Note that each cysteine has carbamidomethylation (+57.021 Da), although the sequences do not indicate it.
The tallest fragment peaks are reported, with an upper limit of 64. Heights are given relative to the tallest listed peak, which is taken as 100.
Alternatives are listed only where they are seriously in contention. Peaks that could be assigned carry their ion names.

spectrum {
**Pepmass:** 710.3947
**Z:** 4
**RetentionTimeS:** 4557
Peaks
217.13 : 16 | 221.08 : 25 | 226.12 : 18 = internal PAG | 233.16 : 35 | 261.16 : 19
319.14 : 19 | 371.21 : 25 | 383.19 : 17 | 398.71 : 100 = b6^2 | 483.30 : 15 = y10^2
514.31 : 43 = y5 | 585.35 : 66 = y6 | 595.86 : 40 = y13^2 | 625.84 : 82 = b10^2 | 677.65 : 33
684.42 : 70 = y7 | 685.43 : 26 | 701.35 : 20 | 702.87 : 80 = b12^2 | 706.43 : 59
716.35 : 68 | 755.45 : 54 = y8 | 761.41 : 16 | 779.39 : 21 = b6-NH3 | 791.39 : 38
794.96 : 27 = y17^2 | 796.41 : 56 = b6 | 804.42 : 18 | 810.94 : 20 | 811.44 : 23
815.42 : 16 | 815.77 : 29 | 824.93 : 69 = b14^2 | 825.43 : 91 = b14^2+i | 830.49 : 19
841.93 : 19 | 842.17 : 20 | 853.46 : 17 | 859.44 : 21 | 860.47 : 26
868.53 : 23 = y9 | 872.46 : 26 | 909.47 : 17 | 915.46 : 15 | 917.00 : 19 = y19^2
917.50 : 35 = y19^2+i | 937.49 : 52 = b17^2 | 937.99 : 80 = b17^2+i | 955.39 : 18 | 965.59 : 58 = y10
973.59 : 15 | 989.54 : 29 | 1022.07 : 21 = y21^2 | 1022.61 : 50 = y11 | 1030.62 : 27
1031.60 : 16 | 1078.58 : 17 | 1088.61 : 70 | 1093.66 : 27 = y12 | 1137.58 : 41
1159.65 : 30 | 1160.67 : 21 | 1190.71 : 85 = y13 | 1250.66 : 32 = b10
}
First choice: [Carbamyl]-RRPEVDPLPFPGPFPAGPLAVAGGPRK - very strong
PTMs: carbamylation on the N-terminus
Molecular formula: C131H204N38O33
Share of listed intensity explained: 57%
Protein match: Steroid hormone receptor ERR1 (ESRRA, P11474)
Organism: Homo sapiens

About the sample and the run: Organism(s): Homo sapiens. The sample: strain: U2OS; treatment: untreated; time: 0 h; extract: His10-SUMO-2 conjugate purification (denaturing). The digest was prepared with trypsin. The fragmentation method was HCD.